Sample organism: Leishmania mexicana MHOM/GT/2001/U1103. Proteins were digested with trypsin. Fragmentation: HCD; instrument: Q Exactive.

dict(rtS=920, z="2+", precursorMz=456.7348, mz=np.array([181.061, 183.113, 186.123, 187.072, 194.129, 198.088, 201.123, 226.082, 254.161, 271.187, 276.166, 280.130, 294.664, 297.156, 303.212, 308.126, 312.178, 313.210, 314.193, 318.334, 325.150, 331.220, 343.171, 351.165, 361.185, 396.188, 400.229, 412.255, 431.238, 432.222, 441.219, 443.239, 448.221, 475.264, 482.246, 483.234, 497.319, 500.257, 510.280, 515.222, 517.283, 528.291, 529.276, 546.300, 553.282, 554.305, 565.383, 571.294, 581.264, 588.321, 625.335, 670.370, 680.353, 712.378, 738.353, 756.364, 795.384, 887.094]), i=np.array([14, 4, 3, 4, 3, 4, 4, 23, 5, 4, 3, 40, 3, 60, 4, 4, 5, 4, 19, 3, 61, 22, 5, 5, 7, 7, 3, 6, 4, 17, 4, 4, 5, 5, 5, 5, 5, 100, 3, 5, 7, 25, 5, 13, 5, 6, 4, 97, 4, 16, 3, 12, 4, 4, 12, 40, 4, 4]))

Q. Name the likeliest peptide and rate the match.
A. (pyro)-QNVAGERR
Conf.: 99%
Other possibilities: none close

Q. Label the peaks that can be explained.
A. 500.257 y4-NH3 | 571.294 y5-NH3 | 325.150 b3 | 297.156 a3 | 226.082 b2 | 331.220 y2 | 314.193 y2-NH3 | 588.321 y5 | 738.353 b7 | 517.283 y4 | 396.188 b4 | 448.221 precursor-NH3²⁺ | 343.171 int GER | 187.072 int GE | 313.210 y2-H2O | 308.126 b3-NH3 | 443.239 y3-NH3 | 198.088 a2 | 294.664 y5²⁺

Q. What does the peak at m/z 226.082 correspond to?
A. m/z: 226.082 | Ion: b2 | Description: the first 2 residues (QN), charge 1+

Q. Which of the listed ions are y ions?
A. y2, y4 and y5.